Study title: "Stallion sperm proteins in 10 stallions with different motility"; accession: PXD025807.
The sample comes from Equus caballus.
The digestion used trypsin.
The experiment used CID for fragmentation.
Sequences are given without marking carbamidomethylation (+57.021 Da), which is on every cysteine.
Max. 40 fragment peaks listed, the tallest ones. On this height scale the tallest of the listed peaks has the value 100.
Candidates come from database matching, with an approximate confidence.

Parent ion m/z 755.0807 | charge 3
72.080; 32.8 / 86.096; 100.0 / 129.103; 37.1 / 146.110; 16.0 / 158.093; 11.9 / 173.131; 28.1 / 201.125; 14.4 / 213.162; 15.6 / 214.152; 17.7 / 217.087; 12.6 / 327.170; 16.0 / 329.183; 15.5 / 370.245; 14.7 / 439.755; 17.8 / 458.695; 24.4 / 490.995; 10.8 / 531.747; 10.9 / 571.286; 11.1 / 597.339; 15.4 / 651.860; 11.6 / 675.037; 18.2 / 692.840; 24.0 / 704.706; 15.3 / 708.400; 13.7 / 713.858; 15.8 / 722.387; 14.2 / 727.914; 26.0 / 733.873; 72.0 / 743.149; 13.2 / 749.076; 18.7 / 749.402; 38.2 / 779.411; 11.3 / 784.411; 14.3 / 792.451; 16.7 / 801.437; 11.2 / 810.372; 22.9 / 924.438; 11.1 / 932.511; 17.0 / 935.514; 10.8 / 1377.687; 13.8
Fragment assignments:
| m/z | ion |
|---|---|
| 708.400 | y(5) |
| 935.514 | y(7) +NL |
| 784.411 | y(13)²⁺ |
| 370.245 | b(3) +QIK |
| 158.093 | y(1)-NH3 |
| 792.451 | b(7)-NH3 |
| 571.286 | b(10)-NH3²⁺ |
| 214.152 | a(2) |
| 749.076 | precursor-H2O³⁺ |
| 749.402 | precursor-NH3³⁺ |
| 72.080 | imm(V) |
| 86.096 | imm(L/I) |
Top hit: QIKPQTLMSMVANLLYEKR
Match confidence: about even